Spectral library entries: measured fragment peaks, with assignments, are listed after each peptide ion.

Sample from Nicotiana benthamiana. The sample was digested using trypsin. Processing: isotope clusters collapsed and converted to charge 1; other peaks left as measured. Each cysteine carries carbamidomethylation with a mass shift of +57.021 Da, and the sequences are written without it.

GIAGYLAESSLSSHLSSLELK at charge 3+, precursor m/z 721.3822
[110.0711, 3] [Imm-H]
[120.0806, 11]
[129.1021, 8] [y1-18]
[130.0862, 4] [y1-17]
[136.0755, 30] [Imm-Y]
[143.1177, 86] [a2]
[147.1127, 15] [y1]
[157.1332, 4] [internal IA-28]
[171.1126, 40] [b2]
[183.1493, 3]
[185.1283, 6] [internal IA]
[193.0972, 3] [internal GY-28]
[197.1281, 5]
[201.0868, 3] [internal AE]
[201.1232, 4] [internal SL]
[221.0916, 4] [internal GY]
[233.1647, 3]
[242.1495, 11] [b3]
[249.1599, 4] [internal YL-28]
[260.1967, 15] [y2]
[261.1599, 9]
[271.1729, 5]
[277.1546, 3] [internal YL]
[289.1547, 5]
[292.1289, 18] [internal AGY]
[299.1709, 7] [b4]
[334.1755, 8] [internal GYL]
[349.1504, 6]
[360.1916, 7]
[377.2192, 4]
[389.2408, 3] [y3]
[405.2131, 7] [internal IAGY]
[417.2129, 3]
[434.2395, 16] [a5]
[462.2345, 10] [b5]
[547.3237, 4]
[589.3555, 3] [y5]
[662.3098, 3]
[676.3876, 13] [y6]
[789.4717, 9] [y7]
[920.4282, 5]
[926.5319, 11] [y8]
[1013.5636, 13] [y9]
[1100.5947, 31] [y10]
[1165.5660, 6]
[1181.5837, 4]
[1213.6808, 13] [y11]
[1300.7100, 17] [y12]
[1328.6327, 4]
[1387.7407, 44] [y13]
[1424.6863, 5]
[1441.7126, 13]
[1441.8479, 5]
[1498.7748, 11] [y14-18]
[1516.7852, 49] [y14]
[1551.7966, 3]
[1569.8177, 6] [y15-18]
[1587.8208, 100] [y15]
[1682.8958, 3] [y16-18]
[1700.9054, 61] [y16]
[1863.9681, 16] [y17]
[1920.9874, 36] [y18]
[1992.0287, 44] [y19]
[2144.1228, 6]
Certainty: very strong, 99%

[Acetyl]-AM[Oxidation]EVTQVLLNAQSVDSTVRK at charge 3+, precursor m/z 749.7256
[101.0708, 5] [Imm-Q]
[110.0711, 5]
[120.0806, 24]
[129.1021, 15] [y1-18]
[130.0862, 6] [y1-17]
[136.0756, 7]
[147.1126, 15] [y1]
[175.1187, 7]
[183.1489, 8]
[199.1801, 5]
[207.1126, 17]
[211.1439, 6]
[218.1497, 15]
[230.1129, 7]
[235.1074, 16]
[245.0953, 7]
[261.0893, 22] [b2]
[277.0849, 12]
[329.1813, 10] [internal VTQ]
[364.1499, 24]
[390.1326, 22] [b3]
[477.2340, 14]
[489.2008, 5] [b4]
[492.2921, 8]
[575.3005, 6]
[704.3430, 9]
[705.3908, 7] [y6]
[765.3660, 9]
[775.3802, 28]
[845.4622, 19]
[847.4697, 8]
[878.4620, 9]
[888.4662, 26]
[891.4886, 6] [y8]
[909.4577, 49]
[958.5471, 8]
[960.5524, 11]
[1022.5442, 26]
[1025.5339, 7] [b9-18]
[1073.6390, 5]
[1090.5857, 6] [y10]
[1135.6278, 10]
[1147.4102, 10]
[1204.6263, 11] [y11]
[1246.4795, 7]
[1260.4933, 16]
[1309.6552, 5]
[1317.7107, 14] [y12]
[1359.5638, 13]
[1430.7858, 14] [y13]
[1529.8628, 8] [y14]
[1577.7946, 5]
[1657.9187, 10] [y15]
[1742.7758, 17]
[1758.9688, 51] [y16]
[1858.0363, 9] [y17]
[1889.8525, 33]
[1987.0840, 14] [y18]
[2036.8848, 23]
[2039.8755, 5]
[2069.9343, 22]
[2116.9106, 14]
[2133.9382, 100]
[2183.9917, 6]
Certainty: very strong, 99%